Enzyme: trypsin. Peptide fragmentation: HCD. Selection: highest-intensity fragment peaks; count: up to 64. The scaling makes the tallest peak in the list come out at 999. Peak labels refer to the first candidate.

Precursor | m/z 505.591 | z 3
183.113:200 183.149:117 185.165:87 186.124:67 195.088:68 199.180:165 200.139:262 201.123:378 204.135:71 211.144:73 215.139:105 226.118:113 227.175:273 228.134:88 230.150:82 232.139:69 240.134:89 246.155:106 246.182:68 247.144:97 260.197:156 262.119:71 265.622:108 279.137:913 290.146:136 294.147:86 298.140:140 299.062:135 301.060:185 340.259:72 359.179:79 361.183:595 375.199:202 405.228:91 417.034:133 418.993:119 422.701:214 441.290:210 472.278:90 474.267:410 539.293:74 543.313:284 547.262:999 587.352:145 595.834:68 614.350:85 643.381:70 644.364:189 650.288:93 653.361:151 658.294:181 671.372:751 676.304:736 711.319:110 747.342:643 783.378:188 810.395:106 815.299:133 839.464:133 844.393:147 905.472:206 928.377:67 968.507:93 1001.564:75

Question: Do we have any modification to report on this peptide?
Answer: No.

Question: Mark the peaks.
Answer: 290.146 (y2 +DR), 361.183 (y3 +A), 547.262 (y4 +W), 676.304 (y5 +E), 747.342 (y6 +A), 844.393 (y7 +P), 422.701 (y7(2+)), 230.150 (b2 +KT), 472.278 (b4 +EI), 543.313 (b5 +A), 614.350 (b6 +A), 671.372 (b7 +G), 839.464 (b9 +PA), 968.507 (b10 +E), 265.622 (y4-NH3(2+)), 658.294 (y5-H2O), 653.361 (b7-H2O), 643.381 (a7), 226.118 (int(AGP)), 298.140 (int(PAE))

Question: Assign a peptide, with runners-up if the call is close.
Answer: KTEIAAGPAEWADR
Est. probability: 99%
Other contenders: -

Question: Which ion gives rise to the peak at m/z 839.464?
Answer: m/z 839.464 = b9; the first 9 residues (KTEIAAGPA), charge 1+.